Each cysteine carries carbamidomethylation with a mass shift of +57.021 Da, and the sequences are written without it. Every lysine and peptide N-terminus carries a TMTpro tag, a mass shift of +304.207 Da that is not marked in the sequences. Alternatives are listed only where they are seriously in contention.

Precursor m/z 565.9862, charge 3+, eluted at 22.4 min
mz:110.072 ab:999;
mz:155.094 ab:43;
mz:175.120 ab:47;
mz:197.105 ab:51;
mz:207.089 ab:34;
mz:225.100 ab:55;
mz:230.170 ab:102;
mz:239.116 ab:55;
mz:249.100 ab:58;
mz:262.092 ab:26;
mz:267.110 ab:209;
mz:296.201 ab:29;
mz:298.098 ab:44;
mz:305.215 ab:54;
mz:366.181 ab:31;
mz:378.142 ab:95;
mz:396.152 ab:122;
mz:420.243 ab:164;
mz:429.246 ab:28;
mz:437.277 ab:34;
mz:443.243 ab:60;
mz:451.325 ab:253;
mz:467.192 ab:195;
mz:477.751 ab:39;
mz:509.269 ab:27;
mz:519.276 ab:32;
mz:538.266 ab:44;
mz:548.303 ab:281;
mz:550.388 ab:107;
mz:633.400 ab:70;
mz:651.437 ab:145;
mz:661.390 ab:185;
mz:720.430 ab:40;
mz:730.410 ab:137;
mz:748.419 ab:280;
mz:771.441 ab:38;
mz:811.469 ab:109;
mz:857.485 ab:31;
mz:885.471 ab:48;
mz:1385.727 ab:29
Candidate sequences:
1. DQISHCTVK (high)
Modifications: only the fixed ones; Elemental formula: C60[13C]14H124N16[15N]4O22S; Share of listed intensity explained: 69%; Backbone bonds with an ion: 8 of 8; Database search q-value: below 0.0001; From protein: E3 ubiquitin-protein ligase TRIM9 (Trim9, Q8C7M3); Location: 351-359; Organism: Mus musculus; Neutral mass: 1694.937 Da; Order not fixed by the main ion series: none
Ion assignments:
* 451.325 = y1
* 550.388 = y2
* 651.437 = y3
* 811.469 = y4
* 420.243 = b1
* 548.303 = b2
* 661.390 = b3
* 748.419 = b4
* 885.471 = b5
* 443.243 = b5²⁺
* 730.410 = b4-H2O
* 857.485 = a5
* 197.105 = SH-CO internal
* 207.089 = SH-H2O internal
* 225.100 = SH internal
* 298.098 = HC internal
* 110.072 = Imm-H
* 305.215 = tag ion

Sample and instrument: The analysed material came from Mus musculus. Experimental condition: material: medial prefrontal cortex. The digest was prepared with trypsin. Spectra from Orbitrap Fusion Lumos.